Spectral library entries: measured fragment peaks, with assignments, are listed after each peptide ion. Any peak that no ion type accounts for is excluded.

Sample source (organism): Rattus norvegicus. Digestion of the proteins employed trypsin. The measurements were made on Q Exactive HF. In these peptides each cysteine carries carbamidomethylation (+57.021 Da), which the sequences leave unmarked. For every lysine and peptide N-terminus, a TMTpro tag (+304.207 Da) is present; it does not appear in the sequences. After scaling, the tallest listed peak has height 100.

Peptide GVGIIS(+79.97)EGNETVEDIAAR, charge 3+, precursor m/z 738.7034
173.128 | 5 internal TV-CO
175.119 | 16 y1
183.113 | 3 internal TV-H2O
201.123 | 4 internal TV
229.118 | 5 internal VE
244.092 | 3 internal NE
246.156 | 6 y2
305.215 | 6 whole tag
317.193 | 14 y3
344.142 | 4 internal VED
362.236 | 10 b1
430.277 | 31 y4
433.309 | 4 a2
461.304 | 21 b2
518.325 | 62 b3
545.303 | 18 y5
603.415 | 28 a4
631.409 | 100 b4
656.337 | 5 y6-H2O
674.346 | 57 y6
744.494 | 17 b5
773.414 | 42 y7
813.513 | 7 b6-H3PO4
856.449 | 4 y8-H2O
874.462 | 57 y8
942.556 | 26 b7-H3PO4
985.494 | 8 y9-H2O
999.582 | 6 b8-H3PO4
1003.503 | 23 y9
1100.524 | 3 y10-NH3
1113.619 | 15 b9-H3PO4
1117.549 | 14 y10
1156.552 | 10 y11-H2O
1174.569 | 23 y11
1242.660 | 13 b10-H3PO4
1485.713 | 3 y14-H3PO4
Confidence in the match: 99%

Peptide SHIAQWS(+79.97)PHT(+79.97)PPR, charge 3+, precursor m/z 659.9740
110.071 | 51 imm. H
158.092 | 12 y1-NH3
159.092 | 79 imm. W
175.119 | 49 y1
195.112 | 6 internal PP
235.118 | 6 internal PH
265.156 | 29 b2++
295.163 | 9 y5-H3PO4++
305.214 | 16 whole tag
321.699 | 19 b3++
351.214 | 7 y3-H2O
357.216 | 23 b4++
369.224 | 100 y3
392.246 | 18 b1
421.247 | 19 b5++
452.262 | 13 y4-H3PO4
511.295 | 8 b2-H2O
529.304 | 79 b2
614.393 | 8 a3
642.391 | 23 b3
686.372 | 26 y6-H3PO4
713.424 | 20 b4
784.352 | 8 y6
841.484 | 15 b5
Confidence in the match: 99%